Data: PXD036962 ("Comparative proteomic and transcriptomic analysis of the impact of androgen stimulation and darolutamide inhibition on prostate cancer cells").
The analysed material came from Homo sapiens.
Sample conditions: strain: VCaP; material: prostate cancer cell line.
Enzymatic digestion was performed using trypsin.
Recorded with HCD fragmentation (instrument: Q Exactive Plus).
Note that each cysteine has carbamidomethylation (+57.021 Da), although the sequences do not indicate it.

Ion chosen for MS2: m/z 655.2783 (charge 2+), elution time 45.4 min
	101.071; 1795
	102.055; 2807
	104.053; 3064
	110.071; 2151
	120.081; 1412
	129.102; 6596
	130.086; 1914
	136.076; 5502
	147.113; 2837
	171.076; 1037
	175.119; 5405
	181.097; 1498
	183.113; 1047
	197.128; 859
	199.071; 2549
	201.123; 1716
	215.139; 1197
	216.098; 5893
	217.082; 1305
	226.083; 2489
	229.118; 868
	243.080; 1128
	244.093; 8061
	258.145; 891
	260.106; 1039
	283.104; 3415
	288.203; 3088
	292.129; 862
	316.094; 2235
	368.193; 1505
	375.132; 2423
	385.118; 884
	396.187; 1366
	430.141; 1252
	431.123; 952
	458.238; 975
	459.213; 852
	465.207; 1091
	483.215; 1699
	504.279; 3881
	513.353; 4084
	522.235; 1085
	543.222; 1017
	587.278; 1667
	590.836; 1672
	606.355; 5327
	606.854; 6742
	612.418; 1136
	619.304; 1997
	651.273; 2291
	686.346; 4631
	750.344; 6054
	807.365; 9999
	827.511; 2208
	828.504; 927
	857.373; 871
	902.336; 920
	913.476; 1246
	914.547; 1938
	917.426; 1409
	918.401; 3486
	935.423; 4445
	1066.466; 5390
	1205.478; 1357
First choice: NEMQGMDSELR
Confidence: confident
Alternatives: none close
Modifications: none; Chemical formula: C50H84N16O21S2; Calculated monoisotopic mass: 1308.5438 Da; Precursor error: -1.4 ppm; Bonds covered: 8 of 10; From protein: Endoribonuclease Dicer (DICER1, Q9UPY3); Protein's organism: Homo sapiens; Measured neutral mass: 1308.542 Da
Fragment matches: immonium Q (101.071); immonium E (102.055); immonium M (104.053); y1 (175.119); internal SE-H2O (199.071); a2 (216.098); internal SE (217.082); b2-H2O (226.083); b2 (244.093); internal MQ (260.106); y2 (288.203); b3 (375.132); y8-H2O++ (459.213); y4 (504.279); y5 (619.304); y6 (750.344); y7 (807.365); y8-NH3 (918.401); y8 (935.423); y9 (1066.466)